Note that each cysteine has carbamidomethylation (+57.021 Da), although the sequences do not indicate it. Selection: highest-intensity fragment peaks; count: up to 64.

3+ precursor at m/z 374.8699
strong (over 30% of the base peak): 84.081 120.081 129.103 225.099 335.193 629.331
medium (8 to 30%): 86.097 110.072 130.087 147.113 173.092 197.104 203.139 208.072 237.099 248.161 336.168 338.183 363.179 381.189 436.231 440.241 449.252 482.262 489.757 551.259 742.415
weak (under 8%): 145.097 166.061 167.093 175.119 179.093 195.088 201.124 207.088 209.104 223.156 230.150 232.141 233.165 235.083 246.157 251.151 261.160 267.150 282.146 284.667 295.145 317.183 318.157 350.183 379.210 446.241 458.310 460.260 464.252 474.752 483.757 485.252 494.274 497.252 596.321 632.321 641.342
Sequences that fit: unassigned
Precursor neutral mass: 1121.588 Da

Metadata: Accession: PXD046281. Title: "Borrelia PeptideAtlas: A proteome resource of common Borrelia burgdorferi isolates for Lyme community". Source organism: Borreliella burgdorferi. Sample details: run type: fraction series; strain: B31-5A4; extract: total proteome, high pH reversed-phase fractionation; fraction: fraction 11.